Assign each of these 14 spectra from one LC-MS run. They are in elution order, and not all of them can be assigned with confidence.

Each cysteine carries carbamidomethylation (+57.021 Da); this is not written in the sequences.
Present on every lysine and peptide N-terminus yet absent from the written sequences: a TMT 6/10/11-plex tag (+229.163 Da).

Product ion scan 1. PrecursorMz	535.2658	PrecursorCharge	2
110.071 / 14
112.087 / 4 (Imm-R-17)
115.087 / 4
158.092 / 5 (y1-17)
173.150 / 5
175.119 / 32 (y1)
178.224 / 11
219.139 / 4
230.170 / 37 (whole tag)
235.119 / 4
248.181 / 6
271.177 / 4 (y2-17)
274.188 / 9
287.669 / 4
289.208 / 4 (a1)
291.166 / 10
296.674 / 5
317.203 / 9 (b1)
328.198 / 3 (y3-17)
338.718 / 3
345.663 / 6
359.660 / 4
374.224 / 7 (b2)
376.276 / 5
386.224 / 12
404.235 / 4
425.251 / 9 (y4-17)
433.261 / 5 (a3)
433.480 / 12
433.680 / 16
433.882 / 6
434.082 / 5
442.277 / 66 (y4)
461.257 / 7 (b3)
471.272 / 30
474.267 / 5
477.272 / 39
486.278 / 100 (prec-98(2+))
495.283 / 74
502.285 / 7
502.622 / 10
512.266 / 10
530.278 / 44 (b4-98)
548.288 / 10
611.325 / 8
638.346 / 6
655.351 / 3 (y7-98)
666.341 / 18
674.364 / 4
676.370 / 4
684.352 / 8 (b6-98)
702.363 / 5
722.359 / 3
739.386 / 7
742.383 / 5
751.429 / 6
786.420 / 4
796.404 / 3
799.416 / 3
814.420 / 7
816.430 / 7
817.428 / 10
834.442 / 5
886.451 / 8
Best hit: SGSS[Phospho]PGLR (0.99)

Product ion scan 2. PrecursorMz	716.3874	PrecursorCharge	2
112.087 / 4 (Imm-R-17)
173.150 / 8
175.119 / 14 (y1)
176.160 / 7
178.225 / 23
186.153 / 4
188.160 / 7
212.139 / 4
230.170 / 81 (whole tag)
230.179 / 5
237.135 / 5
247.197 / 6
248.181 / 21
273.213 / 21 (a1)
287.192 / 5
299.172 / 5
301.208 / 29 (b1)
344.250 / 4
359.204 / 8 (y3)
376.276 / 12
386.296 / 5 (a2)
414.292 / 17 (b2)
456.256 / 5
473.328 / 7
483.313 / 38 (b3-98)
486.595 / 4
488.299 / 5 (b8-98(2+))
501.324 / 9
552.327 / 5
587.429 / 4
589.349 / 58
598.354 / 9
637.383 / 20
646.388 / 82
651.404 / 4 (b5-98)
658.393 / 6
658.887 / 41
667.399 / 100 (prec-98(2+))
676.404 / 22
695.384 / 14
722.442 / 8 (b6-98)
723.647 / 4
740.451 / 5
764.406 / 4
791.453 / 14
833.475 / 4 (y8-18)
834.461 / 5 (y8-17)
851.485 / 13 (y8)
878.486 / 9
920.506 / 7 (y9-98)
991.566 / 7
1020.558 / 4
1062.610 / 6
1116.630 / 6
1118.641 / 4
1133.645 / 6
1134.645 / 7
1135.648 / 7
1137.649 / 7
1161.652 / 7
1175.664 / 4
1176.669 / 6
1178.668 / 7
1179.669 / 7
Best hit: ALS[Phospho]PAAPRPSR (0.99)

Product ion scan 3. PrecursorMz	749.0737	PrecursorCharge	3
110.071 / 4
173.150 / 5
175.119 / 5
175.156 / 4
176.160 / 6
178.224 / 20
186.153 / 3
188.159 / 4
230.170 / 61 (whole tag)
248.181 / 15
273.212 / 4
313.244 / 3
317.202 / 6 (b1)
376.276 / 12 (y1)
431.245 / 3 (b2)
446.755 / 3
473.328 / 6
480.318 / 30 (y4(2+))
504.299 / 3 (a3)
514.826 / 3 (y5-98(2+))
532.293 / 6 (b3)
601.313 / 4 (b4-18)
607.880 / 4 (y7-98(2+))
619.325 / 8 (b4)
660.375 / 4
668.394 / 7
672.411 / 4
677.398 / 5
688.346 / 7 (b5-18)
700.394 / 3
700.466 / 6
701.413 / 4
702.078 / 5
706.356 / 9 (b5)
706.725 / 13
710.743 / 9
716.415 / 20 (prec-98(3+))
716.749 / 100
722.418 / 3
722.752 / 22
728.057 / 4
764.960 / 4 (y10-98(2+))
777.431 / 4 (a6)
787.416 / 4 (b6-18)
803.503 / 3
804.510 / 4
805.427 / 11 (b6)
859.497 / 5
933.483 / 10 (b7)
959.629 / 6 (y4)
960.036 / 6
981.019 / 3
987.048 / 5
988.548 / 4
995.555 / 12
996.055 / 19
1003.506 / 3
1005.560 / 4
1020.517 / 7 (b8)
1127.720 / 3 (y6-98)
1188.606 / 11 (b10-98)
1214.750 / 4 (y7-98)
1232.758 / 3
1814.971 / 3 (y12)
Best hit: SNTSSVQSVS[Phospho]PEKK (0.99)

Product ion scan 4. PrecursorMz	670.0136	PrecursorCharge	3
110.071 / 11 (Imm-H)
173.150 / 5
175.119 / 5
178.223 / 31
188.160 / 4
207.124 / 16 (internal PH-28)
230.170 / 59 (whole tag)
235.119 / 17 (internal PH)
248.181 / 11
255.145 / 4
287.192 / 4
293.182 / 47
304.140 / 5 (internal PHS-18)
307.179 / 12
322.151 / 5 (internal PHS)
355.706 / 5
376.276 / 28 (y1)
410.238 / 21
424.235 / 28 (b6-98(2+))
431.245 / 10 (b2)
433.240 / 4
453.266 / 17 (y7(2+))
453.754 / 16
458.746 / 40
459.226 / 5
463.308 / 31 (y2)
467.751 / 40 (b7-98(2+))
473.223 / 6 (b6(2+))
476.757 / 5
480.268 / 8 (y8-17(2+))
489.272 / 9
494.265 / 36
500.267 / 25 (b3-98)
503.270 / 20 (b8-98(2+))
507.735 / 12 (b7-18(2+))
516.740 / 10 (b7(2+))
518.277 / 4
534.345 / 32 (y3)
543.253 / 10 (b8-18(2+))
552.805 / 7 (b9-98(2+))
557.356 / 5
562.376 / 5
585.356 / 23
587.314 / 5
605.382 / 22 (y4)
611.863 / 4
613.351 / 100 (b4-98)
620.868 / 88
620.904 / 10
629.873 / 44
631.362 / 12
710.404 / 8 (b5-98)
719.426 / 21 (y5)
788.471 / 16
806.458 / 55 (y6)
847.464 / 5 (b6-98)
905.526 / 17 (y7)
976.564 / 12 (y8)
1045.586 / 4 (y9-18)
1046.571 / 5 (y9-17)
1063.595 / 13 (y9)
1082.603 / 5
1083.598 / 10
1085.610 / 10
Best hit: SNS[Phospho]LPHSAVSNAASK (0.85); else S[Phospho]NSLPHSAVSNAASK (0.10)

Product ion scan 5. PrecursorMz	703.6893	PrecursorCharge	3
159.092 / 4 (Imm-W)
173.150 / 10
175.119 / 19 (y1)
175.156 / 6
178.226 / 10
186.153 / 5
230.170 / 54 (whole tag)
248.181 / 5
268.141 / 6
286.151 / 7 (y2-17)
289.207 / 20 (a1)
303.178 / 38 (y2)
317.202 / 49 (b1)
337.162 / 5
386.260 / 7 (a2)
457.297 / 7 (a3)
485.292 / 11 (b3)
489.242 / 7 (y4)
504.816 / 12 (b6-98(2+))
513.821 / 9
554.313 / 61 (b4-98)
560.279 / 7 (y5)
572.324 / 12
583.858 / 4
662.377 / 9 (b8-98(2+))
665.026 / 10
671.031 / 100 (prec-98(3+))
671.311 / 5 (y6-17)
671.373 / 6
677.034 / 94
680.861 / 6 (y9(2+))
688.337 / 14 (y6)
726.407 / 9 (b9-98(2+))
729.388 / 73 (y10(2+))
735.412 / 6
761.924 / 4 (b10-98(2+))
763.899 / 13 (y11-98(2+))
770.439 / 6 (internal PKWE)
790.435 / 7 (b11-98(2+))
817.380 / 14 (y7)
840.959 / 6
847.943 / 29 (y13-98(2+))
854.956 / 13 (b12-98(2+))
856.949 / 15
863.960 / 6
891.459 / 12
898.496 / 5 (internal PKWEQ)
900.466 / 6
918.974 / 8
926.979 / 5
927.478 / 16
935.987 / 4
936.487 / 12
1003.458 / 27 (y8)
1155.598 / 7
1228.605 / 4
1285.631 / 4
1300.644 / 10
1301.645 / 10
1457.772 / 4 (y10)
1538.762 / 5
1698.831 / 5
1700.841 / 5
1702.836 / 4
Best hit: SPAS[Phospho]PKWEQAGEQR (0.99)

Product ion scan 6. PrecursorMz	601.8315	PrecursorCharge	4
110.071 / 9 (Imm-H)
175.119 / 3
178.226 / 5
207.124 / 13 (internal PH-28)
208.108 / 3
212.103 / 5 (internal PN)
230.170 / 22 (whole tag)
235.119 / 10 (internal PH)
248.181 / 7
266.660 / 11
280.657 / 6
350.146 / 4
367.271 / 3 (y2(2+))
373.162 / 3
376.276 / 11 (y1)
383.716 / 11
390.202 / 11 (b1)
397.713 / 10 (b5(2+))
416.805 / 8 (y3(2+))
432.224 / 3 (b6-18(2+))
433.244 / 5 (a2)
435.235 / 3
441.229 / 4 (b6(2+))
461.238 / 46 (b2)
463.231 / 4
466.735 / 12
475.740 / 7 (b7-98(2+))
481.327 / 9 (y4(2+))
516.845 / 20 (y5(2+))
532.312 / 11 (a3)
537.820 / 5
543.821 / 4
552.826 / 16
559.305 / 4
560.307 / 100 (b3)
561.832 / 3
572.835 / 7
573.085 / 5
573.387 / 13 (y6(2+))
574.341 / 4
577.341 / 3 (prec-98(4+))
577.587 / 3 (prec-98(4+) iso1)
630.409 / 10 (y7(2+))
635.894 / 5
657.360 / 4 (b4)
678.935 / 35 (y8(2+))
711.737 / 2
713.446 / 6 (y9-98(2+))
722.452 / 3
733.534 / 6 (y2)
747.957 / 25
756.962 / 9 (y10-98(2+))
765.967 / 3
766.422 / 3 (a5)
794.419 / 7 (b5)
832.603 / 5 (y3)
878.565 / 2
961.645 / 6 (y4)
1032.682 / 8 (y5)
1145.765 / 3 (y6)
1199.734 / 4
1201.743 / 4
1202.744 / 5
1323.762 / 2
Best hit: CAVPHSS[Phospho]PNLAEVKK (0.90); else CAVPHS[Phospho]SPNLAEVKK (0.10)

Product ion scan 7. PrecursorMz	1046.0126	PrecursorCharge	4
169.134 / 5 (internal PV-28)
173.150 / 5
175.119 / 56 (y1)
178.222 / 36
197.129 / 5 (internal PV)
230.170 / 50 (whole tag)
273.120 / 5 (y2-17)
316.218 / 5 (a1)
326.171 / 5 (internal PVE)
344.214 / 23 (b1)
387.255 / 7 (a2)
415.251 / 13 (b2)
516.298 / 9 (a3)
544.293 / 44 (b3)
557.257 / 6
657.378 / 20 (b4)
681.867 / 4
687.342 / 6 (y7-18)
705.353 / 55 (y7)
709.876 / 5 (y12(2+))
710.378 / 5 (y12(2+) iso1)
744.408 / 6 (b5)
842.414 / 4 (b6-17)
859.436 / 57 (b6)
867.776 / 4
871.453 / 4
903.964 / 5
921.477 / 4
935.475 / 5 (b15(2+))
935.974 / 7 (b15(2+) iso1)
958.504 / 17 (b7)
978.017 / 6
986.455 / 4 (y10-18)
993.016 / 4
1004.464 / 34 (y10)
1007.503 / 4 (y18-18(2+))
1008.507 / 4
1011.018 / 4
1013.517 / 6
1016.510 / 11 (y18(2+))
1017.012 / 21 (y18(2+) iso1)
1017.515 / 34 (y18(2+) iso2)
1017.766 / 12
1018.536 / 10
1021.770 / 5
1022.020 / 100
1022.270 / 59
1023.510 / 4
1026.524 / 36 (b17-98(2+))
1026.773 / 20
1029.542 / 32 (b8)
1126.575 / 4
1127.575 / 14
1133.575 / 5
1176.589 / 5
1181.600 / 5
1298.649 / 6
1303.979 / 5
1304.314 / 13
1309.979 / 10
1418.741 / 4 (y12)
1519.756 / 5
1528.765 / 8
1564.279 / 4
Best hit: NAEISDVAPVEETRELS[Phospho]PEQSTAGKPSDGSSALDR (0.85); else something unlisted (0.15)

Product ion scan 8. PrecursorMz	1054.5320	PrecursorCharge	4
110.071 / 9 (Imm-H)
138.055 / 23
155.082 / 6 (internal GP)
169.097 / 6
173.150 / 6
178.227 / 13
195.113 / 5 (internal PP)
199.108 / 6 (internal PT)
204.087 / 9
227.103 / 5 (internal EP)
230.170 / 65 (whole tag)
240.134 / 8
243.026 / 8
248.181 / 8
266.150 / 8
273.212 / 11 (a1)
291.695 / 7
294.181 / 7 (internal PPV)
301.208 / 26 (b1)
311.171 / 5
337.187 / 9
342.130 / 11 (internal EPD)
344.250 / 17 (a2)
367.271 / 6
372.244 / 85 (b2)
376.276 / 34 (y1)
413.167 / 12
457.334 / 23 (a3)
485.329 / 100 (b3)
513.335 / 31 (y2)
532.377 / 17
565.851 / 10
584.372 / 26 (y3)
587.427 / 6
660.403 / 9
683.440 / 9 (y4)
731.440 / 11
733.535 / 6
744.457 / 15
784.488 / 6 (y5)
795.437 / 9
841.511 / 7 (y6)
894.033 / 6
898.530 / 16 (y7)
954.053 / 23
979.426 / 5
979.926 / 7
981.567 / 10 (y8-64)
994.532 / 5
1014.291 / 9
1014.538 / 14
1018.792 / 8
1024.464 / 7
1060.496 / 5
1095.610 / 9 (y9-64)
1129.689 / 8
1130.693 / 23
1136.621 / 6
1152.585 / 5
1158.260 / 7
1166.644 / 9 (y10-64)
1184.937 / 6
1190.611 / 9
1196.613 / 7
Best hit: AAIPPPVYEEPDRPRS[Phospho]PTGPSNSFLANM[Oxidation]GGTVAHK (0.50); else AAIPPPVYEEPDRPRSPTGPS[Phospho]NSFLANM[Oxidation]GGTVAHK (0.10); else AAIPPPVYEEPDRPRSPTGPSNS[Phospho]FLANM[Oxidation]GGTVAHK (0.10); else AAIPPPVYEEPDRPRSPT[Phospho]GPSNSFLANM[Oxidation]GGTVAHK (0.05); else something unlisted (0.25)

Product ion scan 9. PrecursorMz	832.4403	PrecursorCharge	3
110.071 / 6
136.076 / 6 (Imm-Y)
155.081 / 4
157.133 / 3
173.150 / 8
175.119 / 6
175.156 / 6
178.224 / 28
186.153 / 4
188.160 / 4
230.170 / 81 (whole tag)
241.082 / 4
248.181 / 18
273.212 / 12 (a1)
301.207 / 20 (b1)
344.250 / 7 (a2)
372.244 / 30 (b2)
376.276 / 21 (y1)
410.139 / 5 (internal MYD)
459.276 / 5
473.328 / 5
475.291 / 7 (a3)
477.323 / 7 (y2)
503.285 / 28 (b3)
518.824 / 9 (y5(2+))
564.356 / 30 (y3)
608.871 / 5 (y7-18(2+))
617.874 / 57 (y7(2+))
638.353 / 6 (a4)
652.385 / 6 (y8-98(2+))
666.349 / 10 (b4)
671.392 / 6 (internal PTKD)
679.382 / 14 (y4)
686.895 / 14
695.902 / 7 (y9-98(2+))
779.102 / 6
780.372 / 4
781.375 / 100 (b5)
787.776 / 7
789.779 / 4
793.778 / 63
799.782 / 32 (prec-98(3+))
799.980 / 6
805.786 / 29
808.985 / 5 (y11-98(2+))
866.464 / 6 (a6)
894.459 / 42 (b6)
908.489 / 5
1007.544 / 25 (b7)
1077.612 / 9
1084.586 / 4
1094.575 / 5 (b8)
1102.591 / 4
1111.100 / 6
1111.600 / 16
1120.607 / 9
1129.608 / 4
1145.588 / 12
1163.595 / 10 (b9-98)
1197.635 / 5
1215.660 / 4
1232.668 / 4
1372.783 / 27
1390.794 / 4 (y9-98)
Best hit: AAMYDIISS[Phospho]PTKDSTK (0.95)

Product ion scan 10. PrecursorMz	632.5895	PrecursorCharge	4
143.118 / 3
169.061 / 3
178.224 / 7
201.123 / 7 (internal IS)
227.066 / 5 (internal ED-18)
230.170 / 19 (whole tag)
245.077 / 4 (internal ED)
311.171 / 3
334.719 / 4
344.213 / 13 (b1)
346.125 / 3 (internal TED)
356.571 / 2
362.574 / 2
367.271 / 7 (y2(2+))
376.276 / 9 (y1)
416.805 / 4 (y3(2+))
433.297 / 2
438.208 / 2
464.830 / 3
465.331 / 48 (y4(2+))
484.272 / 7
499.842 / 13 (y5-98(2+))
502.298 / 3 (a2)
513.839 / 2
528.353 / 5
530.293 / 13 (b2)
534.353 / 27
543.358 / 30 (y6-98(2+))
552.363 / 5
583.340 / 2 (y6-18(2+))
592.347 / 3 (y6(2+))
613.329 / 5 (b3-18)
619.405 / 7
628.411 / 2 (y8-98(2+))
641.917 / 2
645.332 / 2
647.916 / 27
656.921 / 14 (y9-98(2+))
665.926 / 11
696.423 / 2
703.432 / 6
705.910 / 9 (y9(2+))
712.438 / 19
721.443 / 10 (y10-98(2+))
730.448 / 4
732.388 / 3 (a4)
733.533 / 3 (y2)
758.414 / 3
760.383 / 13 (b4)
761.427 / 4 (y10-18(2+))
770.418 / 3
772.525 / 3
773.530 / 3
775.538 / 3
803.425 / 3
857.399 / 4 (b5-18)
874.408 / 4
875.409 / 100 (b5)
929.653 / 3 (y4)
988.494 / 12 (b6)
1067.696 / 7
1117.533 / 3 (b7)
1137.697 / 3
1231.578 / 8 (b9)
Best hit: NWTEDIEGGISS[Phospho]PVKK (0.98)

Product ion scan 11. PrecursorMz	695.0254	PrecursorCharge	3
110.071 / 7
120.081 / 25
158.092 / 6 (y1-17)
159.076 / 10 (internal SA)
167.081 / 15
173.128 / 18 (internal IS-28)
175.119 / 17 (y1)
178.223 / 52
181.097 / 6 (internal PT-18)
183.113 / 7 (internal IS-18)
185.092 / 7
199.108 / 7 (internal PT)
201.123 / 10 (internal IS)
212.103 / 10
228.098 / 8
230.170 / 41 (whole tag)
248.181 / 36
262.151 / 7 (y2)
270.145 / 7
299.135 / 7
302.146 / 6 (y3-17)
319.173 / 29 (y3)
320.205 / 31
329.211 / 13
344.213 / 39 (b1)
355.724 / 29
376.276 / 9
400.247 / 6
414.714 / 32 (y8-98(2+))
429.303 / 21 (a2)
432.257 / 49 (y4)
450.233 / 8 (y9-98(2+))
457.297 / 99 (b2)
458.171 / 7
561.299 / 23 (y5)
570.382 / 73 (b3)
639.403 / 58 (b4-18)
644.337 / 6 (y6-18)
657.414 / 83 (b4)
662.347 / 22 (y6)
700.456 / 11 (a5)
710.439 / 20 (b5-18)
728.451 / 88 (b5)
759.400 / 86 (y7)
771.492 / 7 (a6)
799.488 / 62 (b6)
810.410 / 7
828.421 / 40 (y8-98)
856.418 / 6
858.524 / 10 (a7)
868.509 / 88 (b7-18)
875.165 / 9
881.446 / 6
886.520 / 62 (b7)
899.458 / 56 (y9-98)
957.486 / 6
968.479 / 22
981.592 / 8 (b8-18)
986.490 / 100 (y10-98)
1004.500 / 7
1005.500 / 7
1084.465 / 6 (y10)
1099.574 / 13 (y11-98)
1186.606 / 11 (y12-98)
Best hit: NIISAASLSAS[Phospho]PTELGSR (0.99)

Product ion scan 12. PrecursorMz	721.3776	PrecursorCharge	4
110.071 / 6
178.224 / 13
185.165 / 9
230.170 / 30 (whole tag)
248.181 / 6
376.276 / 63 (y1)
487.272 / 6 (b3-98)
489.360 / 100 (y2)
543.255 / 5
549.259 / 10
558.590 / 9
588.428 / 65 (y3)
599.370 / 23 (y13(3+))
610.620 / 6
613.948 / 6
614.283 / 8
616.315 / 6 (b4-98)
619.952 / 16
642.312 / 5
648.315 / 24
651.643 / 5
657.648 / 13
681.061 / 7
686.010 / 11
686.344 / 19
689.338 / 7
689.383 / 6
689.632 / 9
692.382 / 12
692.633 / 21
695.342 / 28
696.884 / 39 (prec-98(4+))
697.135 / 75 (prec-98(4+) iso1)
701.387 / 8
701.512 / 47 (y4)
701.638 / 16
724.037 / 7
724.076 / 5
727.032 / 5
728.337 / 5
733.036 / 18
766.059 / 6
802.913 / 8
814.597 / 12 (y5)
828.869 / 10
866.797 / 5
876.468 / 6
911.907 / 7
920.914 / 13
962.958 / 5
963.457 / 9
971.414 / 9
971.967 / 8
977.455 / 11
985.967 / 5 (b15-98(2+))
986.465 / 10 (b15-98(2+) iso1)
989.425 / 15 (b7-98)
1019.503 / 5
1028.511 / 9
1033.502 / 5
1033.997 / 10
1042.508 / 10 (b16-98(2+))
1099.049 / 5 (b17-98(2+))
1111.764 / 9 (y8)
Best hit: TS[Phospho]SEEEDNRREEPSLLLVLK (0.30); else T[Phospho]SSEEEDNRREEPSLLLVLK (0.30); else TSS[Phospho]EEEDNRREEPSLLLVLK (0.25)

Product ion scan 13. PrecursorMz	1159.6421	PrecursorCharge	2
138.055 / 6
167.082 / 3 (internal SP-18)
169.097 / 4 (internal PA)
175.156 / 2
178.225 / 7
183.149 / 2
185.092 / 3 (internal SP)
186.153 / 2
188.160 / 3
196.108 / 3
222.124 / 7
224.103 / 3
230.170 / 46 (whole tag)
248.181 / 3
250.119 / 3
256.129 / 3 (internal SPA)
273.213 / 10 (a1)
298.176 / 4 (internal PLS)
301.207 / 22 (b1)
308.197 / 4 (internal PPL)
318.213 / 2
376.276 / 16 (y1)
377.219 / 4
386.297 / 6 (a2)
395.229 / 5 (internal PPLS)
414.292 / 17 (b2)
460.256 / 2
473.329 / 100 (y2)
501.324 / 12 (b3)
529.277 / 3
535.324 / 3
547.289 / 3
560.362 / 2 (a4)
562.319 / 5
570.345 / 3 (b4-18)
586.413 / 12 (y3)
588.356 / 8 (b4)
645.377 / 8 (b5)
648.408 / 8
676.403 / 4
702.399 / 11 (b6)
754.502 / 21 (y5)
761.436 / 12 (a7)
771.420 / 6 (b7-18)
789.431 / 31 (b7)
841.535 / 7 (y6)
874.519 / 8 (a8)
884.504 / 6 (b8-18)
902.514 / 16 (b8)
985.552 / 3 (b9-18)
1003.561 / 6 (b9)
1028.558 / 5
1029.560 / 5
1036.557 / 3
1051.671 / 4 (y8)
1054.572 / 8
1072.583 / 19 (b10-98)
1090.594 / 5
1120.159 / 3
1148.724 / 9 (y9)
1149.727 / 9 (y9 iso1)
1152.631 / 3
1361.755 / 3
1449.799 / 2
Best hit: ALSSGGSITS[Phospho]PPLSPALPK (0.99)

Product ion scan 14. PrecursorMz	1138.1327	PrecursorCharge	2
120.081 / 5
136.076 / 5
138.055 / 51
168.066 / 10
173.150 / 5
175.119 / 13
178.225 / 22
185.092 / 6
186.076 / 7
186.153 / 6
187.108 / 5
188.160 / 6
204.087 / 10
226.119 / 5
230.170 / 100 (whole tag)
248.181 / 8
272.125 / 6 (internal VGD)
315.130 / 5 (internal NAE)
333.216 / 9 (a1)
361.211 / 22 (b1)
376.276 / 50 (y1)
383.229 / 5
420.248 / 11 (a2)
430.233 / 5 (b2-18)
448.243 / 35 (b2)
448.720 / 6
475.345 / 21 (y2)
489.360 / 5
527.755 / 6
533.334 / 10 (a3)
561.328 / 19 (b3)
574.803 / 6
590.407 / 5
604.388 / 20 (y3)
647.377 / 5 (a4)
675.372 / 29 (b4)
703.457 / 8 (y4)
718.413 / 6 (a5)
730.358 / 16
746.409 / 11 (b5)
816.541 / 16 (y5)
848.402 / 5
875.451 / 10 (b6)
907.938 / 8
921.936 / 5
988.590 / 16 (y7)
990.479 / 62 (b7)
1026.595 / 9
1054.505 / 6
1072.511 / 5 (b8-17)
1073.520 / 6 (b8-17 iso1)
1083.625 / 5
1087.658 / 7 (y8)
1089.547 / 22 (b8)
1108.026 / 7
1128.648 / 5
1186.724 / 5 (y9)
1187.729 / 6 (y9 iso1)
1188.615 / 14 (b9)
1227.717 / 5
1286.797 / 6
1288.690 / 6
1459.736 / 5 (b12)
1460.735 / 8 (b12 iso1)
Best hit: MSINAEDVVVGDLVEVK (0.99)

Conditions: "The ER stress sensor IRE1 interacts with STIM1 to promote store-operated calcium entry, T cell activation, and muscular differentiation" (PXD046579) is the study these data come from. The origin of the sample is Mus musculus. The protease here was trypsin. How were the spectra acquired? On Orbitrap Fusion Lumos, using HCD.